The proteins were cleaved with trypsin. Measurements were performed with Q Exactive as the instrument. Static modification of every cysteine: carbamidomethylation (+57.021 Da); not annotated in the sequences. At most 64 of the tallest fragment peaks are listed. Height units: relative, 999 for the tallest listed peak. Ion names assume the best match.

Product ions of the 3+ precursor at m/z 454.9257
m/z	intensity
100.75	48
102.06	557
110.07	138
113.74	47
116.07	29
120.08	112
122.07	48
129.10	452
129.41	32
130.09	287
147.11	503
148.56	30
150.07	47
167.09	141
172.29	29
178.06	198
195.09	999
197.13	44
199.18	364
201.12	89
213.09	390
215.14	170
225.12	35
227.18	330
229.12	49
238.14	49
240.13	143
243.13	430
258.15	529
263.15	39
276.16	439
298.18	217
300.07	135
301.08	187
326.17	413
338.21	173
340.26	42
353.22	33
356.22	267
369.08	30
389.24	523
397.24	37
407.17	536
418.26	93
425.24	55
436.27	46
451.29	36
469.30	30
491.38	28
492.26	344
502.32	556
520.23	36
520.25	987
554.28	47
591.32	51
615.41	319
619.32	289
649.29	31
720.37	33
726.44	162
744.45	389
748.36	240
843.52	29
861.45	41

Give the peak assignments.
immonium E 102.06
immonium H 110.07
y1-H2O 129.10
y1-NH3 130.09
y1 147.11
a2 167.09
b2 195.09
int(LL-CO) 199.18
int(DI-CO) 201.12
int(PD) 213.09
int(EL-CO) 215.14
int(EL-H2O) 225.12
int(LL) 227.18
int(DI) 229.12
int(EL) 243.13
y2-H2O 258.15
y2 276.16
int(PDI) 326.17
int(ELL-H2O) 338.21
int(LLL) 340.26
int(ELL) 356.22
y3 389.24
b4 407.17
int(PDIV) 425.24
int(ELLL) 469.30
a5 492.26
y4 502.32
b5 520.25
int(PDIVE) 554.28
a6 591.32
y5 615.41
b6 619.32
a7 720.37
y6-H2O 726.44
y6 744.45
b7 748.36
y7 843.52
b8 861.45

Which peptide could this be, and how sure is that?
* GHPDIVELLLEK: 99%

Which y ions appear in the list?
y1, y2, y3, y4, y5, y6 and y7.